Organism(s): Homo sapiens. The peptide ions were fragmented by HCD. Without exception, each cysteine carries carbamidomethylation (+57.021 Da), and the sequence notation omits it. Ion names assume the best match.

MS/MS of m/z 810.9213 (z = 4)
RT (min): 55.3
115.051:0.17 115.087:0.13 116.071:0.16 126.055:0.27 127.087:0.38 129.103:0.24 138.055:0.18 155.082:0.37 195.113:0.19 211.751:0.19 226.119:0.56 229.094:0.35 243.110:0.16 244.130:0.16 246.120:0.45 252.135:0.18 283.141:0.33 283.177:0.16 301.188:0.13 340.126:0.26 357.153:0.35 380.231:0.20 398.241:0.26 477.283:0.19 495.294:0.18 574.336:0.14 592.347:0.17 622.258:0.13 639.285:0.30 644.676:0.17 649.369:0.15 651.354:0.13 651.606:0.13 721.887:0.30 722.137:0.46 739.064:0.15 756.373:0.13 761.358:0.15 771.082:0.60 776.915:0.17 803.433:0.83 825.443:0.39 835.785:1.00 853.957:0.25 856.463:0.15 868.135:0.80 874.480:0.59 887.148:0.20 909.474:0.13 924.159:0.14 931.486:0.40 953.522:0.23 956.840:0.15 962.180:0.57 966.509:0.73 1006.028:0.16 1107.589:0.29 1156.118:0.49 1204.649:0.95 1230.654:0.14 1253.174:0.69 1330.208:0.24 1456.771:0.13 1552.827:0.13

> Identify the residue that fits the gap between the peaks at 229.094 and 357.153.
The separation is 128.059, consistent with glutamine (Q) at residue mass 128.059.

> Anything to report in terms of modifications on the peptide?
No, nothing to report.

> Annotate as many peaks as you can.
y3 +PGK 301.19, y4 +P 398.24, y5 +P 495.29, y6 +P 592.35, y7 +G 649.37, y9 +PQ 874.48, y13 1230.65, y16 +PPQ 1552.83, y16^2 776.92, y17^2 +P 825.44, y18^2 +G 853.96, y20^2 +PQ 966.51, y20^3 644.68, y23^2 +PGK 1107.59, y24^2 +P 1156.12, y24^3 771.08, y25^2 +P 1204.65, y25^3 803.43, y26^2 +P 1253.17, y26^3 835.79, y27^3 +P 868.14, y28^2 +G 1330.21, y28^3 887.15, y30^3 +PQ 962.18, b2 +GG 115.05, b3 +N 229.09, b4 +Q 357.15, b7 +PQG 639.29, y1-18 129.10, y3-18 283.18, y4-18 380.23, y19-17^2 909.47, b4-17 340.13, b7-17 622.26, internal GP-28 127.09, internal GP 155.08, internal PP 195.11, internal QP 226.12, internal NQ 243.11, internal GPP 252.14, internal PQG 283.14, internal PPPGK 477.28, internal PPPPGK 574.34

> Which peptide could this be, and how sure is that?
GGNQPQGPPPPPGKPQGPPPQGGNKPQGPPPPGK
Estimated confidence: 0.99

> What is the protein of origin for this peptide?
Basic salivary proline-rich protein 2 (PRB2, P02812), residues 64 to 97; number of other genes with the same peptide: 1.